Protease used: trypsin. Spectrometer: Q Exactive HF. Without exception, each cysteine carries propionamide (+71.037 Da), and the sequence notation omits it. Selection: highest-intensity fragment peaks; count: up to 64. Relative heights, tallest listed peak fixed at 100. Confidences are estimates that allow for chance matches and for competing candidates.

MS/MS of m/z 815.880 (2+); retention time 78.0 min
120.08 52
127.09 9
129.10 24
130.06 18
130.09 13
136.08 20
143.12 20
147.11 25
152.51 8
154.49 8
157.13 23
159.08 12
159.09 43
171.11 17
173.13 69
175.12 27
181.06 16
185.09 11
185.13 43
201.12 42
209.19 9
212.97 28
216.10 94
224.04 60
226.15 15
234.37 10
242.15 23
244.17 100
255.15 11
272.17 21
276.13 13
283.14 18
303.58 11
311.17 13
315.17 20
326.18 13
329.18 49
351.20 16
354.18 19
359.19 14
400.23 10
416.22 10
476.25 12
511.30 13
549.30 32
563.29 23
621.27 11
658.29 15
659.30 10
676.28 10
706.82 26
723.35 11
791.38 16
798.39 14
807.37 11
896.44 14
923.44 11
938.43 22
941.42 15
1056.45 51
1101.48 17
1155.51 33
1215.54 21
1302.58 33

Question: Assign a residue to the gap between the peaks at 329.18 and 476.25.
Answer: Spacing 147.07 -> phenylalanine (F), residue mass 147.07.

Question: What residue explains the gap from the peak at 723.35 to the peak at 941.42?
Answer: The gap amounts to 218.07; the matching residue is tryptophan (W) with dioxidation at residue mass 218.07.

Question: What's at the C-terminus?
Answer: K, that is, lysine.

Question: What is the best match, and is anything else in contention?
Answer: SIQFVDW[+31.9898]CPTGFK (high, 90%)

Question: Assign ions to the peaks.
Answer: 120.08 -> immonium F | 129.10 -> y1-H2O | 130.09 -> y1-NH3 | 147.11 -> y1 | 159.09 -> immonium W | 173.13 -> a2 | 201.12 -> b2 | 311.17 -> b3-H2O | 329.18 -> b3 | 351.20 -> y3 | 476.25 -> b4 | 549.30 -> y5 | 706.82 -> y11-H2O++ | 723.35 -> y6 | 807.37 -> p-NH3++ | 941.42 -> y7 | 1056.45 -> y8 | 1155.51 -> y9 | 1302.58 -> y10

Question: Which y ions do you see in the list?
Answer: y1, y3, y5, y6, y7, y8, y9 and y10.

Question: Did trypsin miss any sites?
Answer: No, none.

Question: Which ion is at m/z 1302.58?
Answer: At m/z 1302.58 the ion is y10, which denotes the last 10 residues (FVDWCPTGFK), charge 1+.